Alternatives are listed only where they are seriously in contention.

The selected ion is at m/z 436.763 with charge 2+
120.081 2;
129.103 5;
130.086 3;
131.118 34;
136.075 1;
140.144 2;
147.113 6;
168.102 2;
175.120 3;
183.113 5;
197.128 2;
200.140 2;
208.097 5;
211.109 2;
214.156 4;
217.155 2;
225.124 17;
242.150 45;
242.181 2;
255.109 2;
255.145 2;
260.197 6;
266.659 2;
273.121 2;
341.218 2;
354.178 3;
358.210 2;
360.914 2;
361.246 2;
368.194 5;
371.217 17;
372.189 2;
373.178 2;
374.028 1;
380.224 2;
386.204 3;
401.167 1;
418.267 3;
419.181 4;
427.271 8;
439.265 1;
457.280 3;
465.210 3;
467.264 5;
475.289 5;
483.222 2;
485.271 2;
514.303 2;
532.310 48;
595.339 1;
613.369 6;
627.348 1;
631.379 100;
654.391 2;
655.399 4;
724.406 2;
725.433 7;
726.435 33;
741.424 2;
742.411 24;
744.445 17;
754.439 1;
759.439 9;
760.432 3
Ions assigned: 147.11 y1, 260.20 y2, 361.25 y3, 418.27 y4, 475.29 y5, 532.31 y6, 266.66 y6²⁺, 631.38 y7, 759.44 y8, 380.22 y8²⁺, 242.15 b2, 341.22 b3, 129.10 y1-H2O, 130.09 y1-NH3, 457.28 y5-H2O, 514.30 y6-H2O, 613.37 y7-H2O, 741.42 y8-H2O, 742.41 y8-NH3, 371.22 y8-H2O²⁺, 225.12 b2-NH3, 214.16 a2, 273.12 int. GGGT
First choice: LQVGGGTLK
Probability correct: 99%
Could also be: nothing close
Modified residues: none; Monoisotopic mass: 871.5127 Da; Intensity explained: 63%; Cleavages seen: 8 of 8; Precursor neutral mass: 871.511 Da

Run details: The enzyme used for digestion was trypsin. The instrument in this experiment was LTQ Orbitrap Elite; ions were fragmented by HCD.